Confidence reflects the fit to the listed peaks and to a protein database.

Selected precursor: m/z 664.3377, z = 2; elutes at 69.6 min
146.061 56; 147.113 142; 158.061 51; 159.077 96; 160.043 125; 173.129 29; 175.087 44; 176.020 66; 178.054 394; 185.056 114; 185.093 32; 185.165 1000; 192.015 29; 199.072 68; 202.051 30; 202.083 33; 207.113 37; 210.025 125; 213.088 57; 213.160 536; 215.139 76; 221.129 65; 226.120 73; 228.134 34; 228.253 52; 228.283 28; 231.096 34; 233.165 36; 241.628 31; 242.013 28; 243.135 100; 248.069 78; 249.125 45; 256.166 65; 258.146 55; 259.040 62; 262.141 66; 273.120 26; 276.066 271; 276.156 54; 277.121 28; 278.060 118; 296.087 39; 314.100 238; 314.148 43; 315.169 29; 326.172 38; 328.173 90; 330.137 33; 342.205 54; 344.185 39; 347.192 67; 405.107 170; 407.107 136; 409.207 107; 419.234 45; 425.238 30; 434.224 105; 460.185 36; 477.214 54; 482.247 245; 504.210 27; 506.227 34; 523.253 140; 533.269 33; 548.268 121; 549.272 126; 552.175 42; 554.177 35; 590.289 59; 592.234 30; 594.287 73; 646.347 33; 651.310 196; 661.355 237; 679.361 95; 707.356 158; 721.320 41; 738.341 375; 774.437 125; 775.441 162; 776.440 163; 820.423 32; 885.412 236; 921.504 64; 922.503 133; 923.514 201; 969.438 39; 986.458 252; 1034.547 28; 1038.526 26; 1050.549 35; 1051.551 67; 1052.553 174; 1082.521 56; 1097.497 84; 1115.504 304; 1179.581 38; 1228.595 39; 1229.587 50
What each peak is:
m/z 185.165: a2
m/z 213.160: b2
m/z 738.341: y7
m/z 1115.504: y10
m/z 986.458: y9
m/z 885.412: y8
m/z 651.310: y6
m/z 147.113: y1
m/z 523.253: y4
m/z 409.207: y3
m/z 1097.497: y10-H2O
m/z 594.287: y5
m/z 262.141: y2
m/z 342.205: b3
m/z 721.320: y7-NH3
m/z 969.438: y9-NH3
m/z 344.185: LET internal
m/z 1228.595: y11
m/z 326.172: LET-H2O internal
m/z 506.227: y4-NH3
m/z 425.238: b4-H2O
Proposed peptide: VLETFSGANFDK (90%)
Chemical formula: C60H90N14O20 | Matched intensity: 37% | Backbone bonds with an ion: 11 of 11 | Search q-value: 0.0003 | Precursor neutral mass: 1326.661 Da | Residues whose order the peaks leave open: none
Apparently also in the isolation window: DC(+57.02)EFILNSAEK/2 at m/z 663.31, with b2 276.066, y2 276.156, y3 347.192, b3 405.107, y4 434.224, y5 548.268, b4 552.175, y6 661.355, y7 774.437, y8 921.504, y9 1050.549

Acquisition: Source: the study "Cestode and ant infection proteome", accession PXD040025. The sample under study is from Temnothorax nylanderi. The peptides come from proteins digested with trypsin. Peptides were fragmented with HCD and the spectra were recorded on Q Exactive HF.